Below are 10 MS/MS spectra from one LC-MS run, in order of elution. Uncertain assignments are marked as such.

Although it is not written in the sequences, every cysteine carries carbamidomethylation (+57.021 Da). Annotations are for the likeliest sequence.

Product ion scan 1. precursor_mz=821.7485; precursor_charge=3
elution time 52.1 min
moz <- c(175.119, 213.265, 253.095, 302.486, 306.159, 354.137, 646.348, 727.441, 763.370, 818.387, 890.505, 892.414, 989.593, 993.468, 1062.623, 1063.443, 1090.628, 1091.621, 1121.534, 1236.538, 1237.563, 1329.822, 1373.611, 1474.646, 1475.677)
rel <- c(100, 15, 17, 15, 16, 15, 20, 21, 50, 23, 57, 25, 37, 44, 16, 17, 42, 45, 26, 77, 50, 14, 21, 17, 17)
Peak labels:
y1	175.119
y7	763.370
y8	892.414
y9	993.468
y10	1121.534
y11	1236.538
y12	1373.611
y13	1474.646
b7	727.441
b8	890.505
b9	989.593
b10	1090.628
a10	1062.623
internal-THD	354.137
Hits:
#1 RLGVTTVYVTHDQTEALTMGDR - highly likely, 90%
Modifications: none
Precursor error: +0.5 ppm
Intensity explained: 69%
Precursor neutral mass: 2462.224 Da

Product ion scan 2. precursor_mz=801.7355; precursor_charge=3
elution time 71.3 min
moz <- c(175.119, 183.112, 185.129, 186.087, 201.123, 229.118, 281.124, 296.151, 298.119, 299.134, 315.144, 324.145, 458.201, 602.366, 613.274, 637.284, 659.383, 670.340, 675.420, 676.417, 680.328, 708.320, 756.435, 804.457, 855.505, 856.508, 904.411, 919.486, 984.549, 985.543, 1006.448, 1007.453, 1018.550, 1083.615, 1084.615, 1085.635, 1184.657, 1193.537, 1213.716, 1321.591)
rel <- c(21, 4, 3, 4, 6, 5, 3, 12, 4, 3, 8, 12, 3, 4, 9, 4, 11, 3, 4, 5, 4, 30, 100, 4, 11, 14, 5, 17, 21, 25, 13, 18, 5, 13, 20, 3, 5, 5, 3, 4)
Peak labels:
y1	175.119
y6	602.366
y7	659.383
y8	756.435
y9	855.505
y10	984.549
y11	1083.615
y20+++	670.340
b2	324.145
b6	637.284
b7	708.320
b10	1006.448
a2	296.151
a7	680.328
internal-AN	186.087
internal-VE-CO	201.123
internal-VE	229.118
internal-PSN-H2O	281.124
internal-PSN	299.134
internal-WQ	315.144
internal-PSNWQ	613.274
y10 M+1	985.543
Hits:
#1 HWAGANAPSNWQVEVPGGTLGVR - almost certain, 99%
Modifications: none
Precursor error: -1.4 ppm
Intensity explained: 72%
Precursor neutral mass: 2402.185 Da

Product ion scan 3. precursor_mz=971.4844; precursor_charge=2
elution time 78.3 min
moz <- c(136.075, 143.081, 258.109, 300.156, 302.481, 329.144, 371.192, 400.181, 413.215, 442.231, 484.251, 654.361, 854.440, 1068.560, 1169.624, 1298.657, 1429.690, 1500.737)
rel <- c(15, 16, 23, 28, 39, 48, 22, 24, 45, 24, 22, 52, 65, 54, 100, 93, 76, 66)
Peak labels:
y3	413.215
y4	484.251
y6	654.361
y8	854.440
y10	1068.560
y11	1169.624
y12	1298.657
y13	1429.690
y14	1500.737
b2	143.081
b4	371.192
b5	442.231
internal-DAA	258.109
internal-ALD	300.156
Hits:
#1 AALDAAMETTLAEGLAHEK - almost certain, 99%
Modifications: none
Precursor error: +1.5 ppm
Intensity explained: 84%
Precursor neutral mass: 1940.954 Da

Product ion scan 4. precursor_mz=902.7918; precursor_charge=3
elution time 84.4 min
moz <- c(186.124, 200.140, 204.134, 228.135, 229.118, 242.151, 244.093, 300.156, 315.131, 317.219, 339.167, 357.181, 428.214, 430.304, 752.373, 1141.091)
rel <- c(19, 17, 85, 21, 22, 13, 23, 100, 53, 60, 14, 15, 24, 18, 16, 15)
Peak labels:
y2	204.134
y3	317.219
y4	430.304
b3	300.156
b5	428.214
y2-H2O	186.124
internal-IN-CO	200.140
internal-IN	228.135
internal-ID	229.118
internal-AGI	242.151
internal-DAG	244.093
Hits:
#1 AIDAGINIIDTADRYSQGGSEELIGK - less likely, 30%
#2 ALDAGINIIDTADRYSQGGSEELIGK - less likely, 30%
Precursor neutral mass: 2705.354 Da

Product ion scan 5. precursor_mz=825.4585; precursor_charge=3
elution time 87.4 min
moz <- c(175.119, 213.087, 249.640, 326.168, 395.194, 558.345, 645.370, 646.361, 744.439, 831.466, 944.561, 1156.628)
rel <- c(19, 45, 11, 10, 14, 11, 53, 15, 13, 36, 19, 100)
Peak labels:
y1	175.119
y5	558.345
y6	645.370
y7	744.439
y8	831.466
y9	944.561
y11	1156.628
internal-PD	213.087
Hits:
#1 SKLGSLYANIGLTPDLSVSAQLAR - highly likely, 90%
Modifications: none
Precursor error: -0.1 ppm
Intensity explained: 86%
Precursor neutral mass: 2473.354 Da

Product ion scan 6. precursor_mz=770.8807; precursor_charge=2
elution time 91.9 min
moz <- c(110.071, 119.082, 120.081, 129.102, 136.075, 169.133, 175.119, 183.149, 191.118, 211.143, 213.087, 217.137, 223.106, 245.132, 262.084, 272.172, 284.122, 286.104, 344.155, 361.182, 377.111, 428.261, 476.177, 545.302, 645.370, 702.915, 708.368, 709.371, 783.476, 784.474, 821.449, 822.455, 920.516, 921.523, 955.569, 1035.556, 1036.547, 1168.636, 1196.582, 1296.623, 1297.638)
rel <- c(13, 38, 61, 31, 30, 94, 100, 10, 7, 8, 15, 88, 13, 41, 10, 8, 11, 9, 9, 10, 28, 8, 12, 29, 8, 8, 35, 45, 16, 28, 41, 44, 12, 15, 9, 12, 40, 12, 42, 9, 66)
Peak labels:
y1	175.119
y3	361.182
y5	545.302
y6	708.368
y7	821.449
y8	920.516
y9	1035.556
y11	1296.623
b2	245.132
y3-NH3	344.155
a2	217.137
internal-TCD	377.111
internal-TCDV	476.177
Y immonium	136.075
Hits:
#1 LMTCDVLYALADR - almost certain, 99%
Modifications: only the fixed ones
Precursor error: +2.8 ppm
Intensity explained: 41%
Precursor neutral mass: 1539.747 Da

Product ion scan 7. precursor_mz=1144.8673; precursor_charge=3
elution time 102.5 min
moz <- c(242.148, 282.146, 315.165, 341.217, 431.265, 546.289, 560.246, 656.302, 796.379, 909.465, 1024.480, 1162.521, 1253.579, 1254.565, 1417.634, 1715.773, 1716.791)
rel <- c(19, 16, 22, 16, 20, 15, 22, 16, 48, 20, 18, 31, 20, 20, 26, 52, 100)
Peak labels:
y4	431.265
y5	546.289
y7	796.379
y8	909.465
y9	1024.480
y11	1253.579
y15	1715.773
b5	560.246
b10	1162.521
b6-NH3	656.302
p++	1716.791
internal-LQ	242.148
internal-SNL	315.165
internal-LQV	341.217
Hits:
#1 INMSNLCSEILQVNTPTTYNDDLSYDNIGK - highly likely, 90%
Modifications: only the fixed ones
Precursor error: -1.8 ppm
Intensity explained: 87%
Precursor neutral mass: 3431.580 Da

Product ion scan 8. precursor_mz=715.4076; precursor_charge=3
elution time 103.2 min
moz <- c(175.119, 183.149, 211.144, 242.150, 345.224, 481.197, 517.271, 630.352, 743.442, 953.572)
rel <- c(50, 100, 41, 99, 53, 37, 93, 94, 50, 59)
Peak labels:
y1	175.119
y3	345.224
y5	517.271
y6	630.352
y7	743.442
y9	953.572
b3	242.150
internal-PI-CO	183.149
internal-PI	211.144
Hits:
#1 AGLVDDLHVGITPILIGDGIR - highly likely, 90%
Modifications: none
Precursor error: +0.4 ppm
Intensity explained: 95%
Precursor neutral mass: 2143.201 Da

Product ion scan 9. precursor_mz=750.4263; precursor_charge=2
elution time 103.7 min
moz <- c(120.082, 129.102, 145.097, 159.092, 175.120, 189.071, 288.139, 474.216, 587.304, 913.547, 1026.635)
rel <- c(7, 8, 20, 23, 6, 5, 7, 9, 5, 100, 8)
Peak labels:
y1	175.120
y9	913.547
y10	1026.635
b2	189.071
b3	288.139
b4	474.216
b5	587.304
W immonium	159.092
Hits:
#1 MGVWLPAATLTALR - highly likely, 90%
Modifications: none
Precursor error: +3.4 ppm
Intensity explained: 83%
Precursor neutral mass: 1498.838 Da

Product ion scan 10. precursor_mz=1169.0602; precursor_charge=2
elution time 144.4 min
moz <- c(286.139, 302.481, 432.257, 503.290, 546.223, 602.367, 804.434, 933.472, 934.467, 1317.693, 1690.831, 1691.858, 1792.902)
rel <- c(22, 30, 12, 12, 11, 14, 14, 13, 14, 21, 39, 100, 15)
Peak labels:
y4	432.257
y5	503.290
y6	602.367
y8	804.434
y9	933.472
y13	1317.693
y16	1690.831
b3	286.139
b5	546.223
y9 M+1	934.467
Hits:
#1 DIGMETPFEGDLVEAMVASIGR - highly likely, 90%
Modifications: none
Precursor error: +1.3 ppm
Intensity explained: 54%
Precursor neutral mass: 2336.106 Da

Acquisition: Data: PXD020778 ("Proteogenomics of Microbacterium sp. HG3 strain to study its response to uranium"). Taxon: Microbacterium sp. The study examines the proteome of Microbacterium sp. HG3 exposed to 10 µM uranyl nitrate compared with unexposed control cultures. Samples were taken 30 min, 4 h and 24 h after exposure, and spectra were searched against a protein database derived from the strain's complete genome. Sample conditions: strain: HG3. The digest was prepared with trypsin. For these measurements the instrument was Q Exactive HF.